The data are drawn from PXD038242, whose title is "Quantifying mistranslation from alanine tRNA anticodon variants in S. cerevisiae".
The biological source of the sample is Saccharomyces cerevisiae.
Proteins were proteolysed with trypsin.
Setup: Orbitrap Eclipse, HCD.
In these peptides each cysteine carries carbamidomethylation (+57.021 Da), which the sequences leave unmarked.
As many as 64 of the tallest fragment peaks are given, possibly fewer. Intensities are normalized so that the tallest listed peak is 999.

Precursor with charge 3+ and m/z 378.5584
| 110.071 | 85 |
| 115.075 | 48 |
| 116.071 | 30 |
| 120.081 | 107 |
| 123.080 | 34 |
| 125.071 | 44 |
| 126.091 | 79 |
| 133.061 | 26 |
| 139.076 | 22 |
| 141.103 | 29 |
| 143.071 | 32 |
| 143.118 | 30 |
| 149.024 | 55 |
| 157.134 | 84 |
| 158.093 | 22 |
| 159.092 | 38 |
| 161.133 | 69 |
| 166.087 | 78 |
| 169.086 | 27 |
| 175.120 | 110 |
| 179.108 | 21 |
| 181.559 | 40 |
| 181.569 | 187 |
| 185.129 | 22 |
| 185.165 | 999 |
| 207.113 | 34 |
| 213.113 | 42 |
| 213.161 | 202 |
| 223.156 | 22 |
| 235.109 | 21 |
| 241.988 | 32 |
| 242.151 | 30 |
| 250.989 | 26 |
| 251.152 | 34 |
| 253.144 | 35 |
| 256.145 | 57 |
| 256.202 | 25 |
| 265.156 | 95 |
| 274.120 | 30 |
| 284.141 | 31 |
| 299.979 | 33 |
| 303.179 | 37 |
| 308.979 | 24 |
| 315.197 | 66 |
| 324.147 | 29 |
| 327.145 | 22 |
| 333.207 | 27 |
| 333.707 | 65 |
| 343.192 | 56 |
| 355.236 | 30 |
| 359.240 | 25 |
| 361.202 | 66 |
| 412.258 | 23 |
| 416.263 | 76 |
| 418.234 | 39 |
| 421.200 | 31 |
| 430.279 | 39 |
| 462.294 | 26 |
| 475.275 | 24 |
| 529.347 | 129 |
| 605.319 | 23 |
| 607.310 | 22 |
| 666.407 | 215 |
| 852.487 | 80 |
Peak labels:
- y5, 666.407
- y4, 529.347
- y1, 175.120
- immonium H, 110.071
- a2, 157.134
- y6, 852.487
- y3, 416.263
- y5++, 333.707
- y6-NH3++, 418.234
- immonium W, 159.092
- y2, 303.179
- internal-PWH, 421.200
- internal-LIQ, 355.236
- y7++, 475.275
- b5, 605.319
- b2, 185.129
- y1-NH3, 158.093
Possible identities:
1) IAPWHLIQR | secure
Molecular formula: C54H84N16O11 | Monoisotopic mass: 1132.6505 Da | Intensity explained: 26% | Bond coverage: 7 of 8 | Protein: Manganese resistance protein MNR2 (MNR2, P35724) | Taxon: Saccharomyces cerevisiae | Order not fixed by the main ion series: I1-A2